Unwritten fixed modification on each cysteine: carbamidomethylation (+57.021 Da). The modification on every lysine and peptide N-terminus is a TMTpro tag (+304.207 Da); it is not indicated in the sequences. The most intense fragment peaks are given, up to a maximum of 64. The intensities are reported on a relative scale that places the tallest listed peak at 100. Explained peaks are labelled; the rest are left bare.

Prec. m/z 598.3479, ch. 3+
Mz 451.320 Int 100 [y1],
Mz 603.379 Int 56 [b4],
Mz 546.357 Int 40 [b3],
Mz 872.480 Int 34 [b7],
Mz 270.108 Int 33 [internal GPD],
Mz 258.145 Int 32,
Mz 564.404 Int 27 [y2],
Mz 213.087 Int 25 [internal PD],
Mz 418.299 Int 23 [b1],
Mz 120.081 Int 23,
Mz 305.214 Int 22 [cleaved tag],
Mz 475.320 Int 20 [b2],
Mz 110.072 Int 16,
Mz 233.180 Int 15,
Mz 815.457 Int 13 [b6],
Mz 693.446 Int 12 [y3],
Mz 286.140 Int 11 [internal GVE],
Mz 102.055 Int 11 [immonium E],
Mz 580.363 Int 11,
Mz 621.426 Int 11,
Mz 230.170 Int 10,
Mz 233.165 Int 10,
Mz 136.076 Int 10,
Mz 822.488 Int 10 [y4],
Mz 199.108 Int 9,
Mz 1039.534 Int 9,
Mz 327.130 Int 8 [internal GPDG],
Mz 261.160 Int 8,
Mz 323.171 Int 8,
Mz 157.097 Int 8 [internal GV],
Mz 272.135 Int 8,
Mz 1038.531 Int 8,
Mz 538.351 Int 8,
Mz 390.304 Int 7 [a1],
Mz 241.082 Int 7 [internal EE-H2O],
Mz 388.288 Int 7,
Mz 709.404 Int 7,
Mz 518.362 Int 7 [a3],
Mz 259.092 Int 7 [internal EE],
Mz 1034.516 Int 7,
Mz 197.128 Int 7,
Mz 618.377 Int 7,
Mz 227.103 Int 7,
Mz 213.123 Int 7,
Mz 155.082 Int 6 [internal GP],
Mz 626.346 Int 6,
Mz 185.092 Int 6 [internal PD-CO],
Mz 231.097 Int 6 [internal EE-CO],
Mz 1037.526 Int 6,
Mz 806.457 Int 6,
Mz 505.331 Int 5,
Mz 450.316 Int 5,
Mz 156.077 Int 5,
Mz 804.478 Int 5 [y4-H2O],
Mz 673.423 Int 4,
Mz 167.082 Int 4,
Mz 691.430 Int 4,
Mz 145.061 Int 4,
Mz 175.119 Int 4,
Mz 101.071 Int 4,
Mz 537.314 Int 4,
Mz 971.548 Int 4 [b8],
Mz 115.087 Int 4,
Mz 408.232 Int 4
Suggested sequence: LGAGPDGVEEIK
Confidence in the match: 0.99
Other contenders: -
Formula: C67[13C]14H135N15[15N]4O25
Calculated monoisotopic mass: 1792.0228 Da
Share of listed intensity explained: 62%
Bonds covered: 10 of 11
From protein: Ribosomal protein S6 kinase alpha-3 (RPS6KA3, P51812)
Organism: Homo sapiens
Order not shown by the fragments: P5-D6

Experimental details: Organism(s): Homo sapiens. Conditions of this sample: strain: PC3; fraction: 7. The proteins underwent trypsin digestion. MS2 spectra: HCD, acquired on Q Exactive.